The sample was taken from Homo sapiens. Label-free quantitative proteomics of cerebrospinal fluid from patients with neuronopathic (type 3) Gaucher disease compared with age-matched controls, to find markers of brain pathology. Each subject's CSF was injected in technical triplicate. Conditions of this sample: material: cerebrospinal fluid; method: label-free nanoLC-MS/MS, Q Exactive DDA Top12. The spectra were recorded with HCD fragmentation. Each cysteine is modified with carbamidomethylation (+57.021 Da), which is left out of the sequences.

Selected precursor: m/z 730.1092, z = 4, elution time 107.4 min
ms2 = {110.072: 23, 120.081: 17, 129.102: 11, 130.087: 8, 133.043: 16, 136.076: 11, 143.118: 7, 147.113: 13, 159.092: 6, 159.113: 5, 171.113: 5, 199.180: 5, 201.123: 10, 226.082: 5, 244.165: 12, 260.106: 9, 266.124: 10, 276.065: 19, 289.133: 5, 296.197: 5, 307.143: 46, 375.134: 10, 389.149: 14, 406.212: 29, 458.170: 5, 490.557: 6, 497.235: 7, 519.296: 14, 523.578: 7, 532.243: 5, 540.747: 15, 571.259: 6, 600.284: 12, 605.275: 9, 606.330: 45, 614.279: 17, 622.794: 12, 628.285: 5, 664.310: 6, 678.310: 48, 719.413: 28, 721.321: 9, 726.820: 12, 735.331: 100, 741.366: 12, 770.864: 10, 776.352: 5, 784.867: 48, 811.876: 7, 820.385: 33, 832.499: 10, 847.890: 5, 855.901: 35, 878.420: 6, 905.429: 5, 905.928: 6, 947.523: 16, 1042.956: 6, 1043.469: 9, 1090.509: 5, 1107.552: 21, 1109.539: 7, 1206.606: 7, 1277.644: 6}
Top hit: HQNTFLHDSFQNVAAVCDLLSIVCK picked at isotope +1
Assignment confidence: probable
Explained intensity: 85%; Bond coverage: 21 of 24; From protein: Ribonuclease K6 (RNASE6, Q93091); Residues: 62-86; Organism: Homo sapiens; Observed mass: 2916.408 Da (M+1 peak); Order not fixed by the main ion series: H1-Q2, N3-F5
Assignments: 147.11 (y1), 307.14 (y2), 406.21 (y3), 519.30 (y4), 606.33 (y5), 719.41 (y6), 832.50 (y7), 947.52 (y8), 1107.55 (y9), 266.12 (b2), 628.29 (b5), 741.37 (b6), 878.42 (b7), 497.24 (b8^2), 540.75 (b9^2), 614.28 (b10^2), 678.31 (b11^2), 735.33 (b12^2), 490.56 (b12^3), 784.87 (b13^2), 523.58 (b13^3), 820.39 (b14^2), 855.90 (b15^2), 905.43 (b16^2), 1042.96 (b18^2), 129.10 (y1-H2O), 130.09 (y1-NH3), 289.13 (y2-H2O), 605.28 (b10-H2O^2), 726.82 (b12-NH3^2), 776.35 (b13-NH3^2), 811.88 (b14-NH3^2), 600.28 (a5), 143.12 (int VA-CO), 171.11 (int VA), 201.12 (int LS), 260.11 (int VC), 276.07 (int CD), 375.13 (int VCD), 389.15 (int CDL), 110.07 (immonium H), 120.08 (immonium F), 133.04 (immonium C(cam)), 905.93 (b16^2 13C)